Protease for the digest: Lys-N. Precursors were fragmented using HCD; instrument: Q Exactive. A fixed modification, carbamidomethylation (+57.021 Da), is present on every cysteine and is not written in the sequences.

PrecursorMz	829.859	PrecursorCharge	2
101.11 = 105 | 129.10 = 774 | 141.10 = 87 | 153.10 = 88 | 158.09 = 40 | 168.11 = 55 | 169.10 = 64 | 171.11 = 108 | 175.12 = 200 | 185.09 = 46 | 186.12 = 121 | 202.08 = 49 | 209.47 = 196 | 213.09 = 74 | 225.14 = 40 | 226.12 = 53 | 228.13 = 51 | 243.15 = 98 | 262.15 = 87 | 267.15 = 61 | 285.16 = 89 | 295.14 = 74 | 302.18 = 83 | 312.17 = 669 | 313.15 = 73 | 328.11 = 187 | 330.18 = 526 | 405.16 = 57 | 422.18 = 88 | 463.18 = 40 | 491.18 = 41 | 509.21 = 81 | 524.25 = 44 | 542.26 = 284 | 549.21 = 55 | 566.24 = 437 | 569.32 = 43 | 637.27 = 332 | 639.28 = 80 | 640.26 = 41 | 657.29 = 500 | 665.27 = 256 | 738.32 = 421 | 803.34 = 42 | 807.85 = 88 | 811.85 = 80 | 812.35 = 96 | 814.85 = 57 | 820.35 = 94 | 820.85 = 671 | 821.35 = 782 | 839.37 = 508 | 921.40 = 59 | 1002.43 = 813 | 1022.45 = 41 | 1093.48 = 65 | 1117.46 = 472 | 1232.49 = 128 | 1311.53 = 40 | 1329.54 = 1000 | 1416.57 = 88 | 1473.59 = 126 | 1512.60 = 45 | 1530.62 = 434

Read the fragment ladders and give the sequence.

Precursor m/z = 829.859, charge = 2+, neutral mass = 1657.703 Da.

y ladder, starting at 19.018 for water plus a proton, read from the C-terminus:
y1 175.12: +156.10 = R
y2 262.15: +87.03 = S
y3 422.18: +160.03 = C(+57.02)
y4 509.21: +87.03 = S
y5 566.24: +57.03 = G
y6 637.27: +71.03 = A
y7 738.32: +101.05 = T
y8 839.37: +101.05 = T
y9 1002.43: +163.06 = Y
y10 1117.46: +115.03 = D
y11 1232.49: +115.03 = D
y12 1329.54: +97.05 = P
y13 1416.57: +87.03 = S
y14 1473.59: +57.02 = G
y15 1530.62: +57.03 = G
Remainder from the last y ion to MH+: 128.09 = K

b ladder, read from the N-terminal end, beginning with a proton (1.007):
b2 186.12: +185.11 = maybe G + K; order not shown
b3 243.15: +57.03 = G
b4 330.18: +87.03 = S
b6 542.26: +212.08 = maybe D + P; order not shown
b7 657.29: +115.03 = D
b8 820.35: +163.06 = Y
b9 921.40: +101.05 = T
b10 1022.45: +101.05 = T
b11 1093.48: +71.03 = A

Spectrum assigned to KGGSPDDYTTAGSCSR (calc. 1657.700 Da).

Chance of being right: 0.99
Explained peaks: 101.11 (a1); 158.09 (y1-NH3); 168.11 (b2-H2O); 169.10 (b2-NH3); 175.12 (y1); 185.09 (internal SP); 186.12 (b2); 202.08 (internal GGS); 213.09 (internal PD); 225.14 (b3-H2O); 226.12 (b3-NH3); 243.15 (b3); 262.15 (y2); 302.18 (a4); 312.17 (b4-H2O); 313.15 (b4-NH3); 328.11 (internal PDD); 330.18 (b4); 405.16 (y3-NH3); 422.18 (y3); 491.18 (internal PDDY); 509.21 (y4); 524.25 (b6-H2O); 542.26 (b6); 549.21 (y5-NH3); 566.24 (y5); 637.27 (y6); 639.28 (b7-H2O); 640.26 (b7-NH3); 657.29 (b7); 665.27 (y12^2+); 738.32 (y7); 820.35 (b8); 820.85 (parent-H2O^2+); 821.35 (parent-NH3^2+); 839.37 (y8); 921.40 (b9); 1002.43 (y9); 1022.45 (b10); 1093.48 (b11); 1117.46 (y10); 1232.49 (y11); 1311.53 (y12-H2O); 1329.54 (y12); 1416.57 (y13); 1473.59 (y14); 1512.60 (y15-H2O); 1530.62 (y15)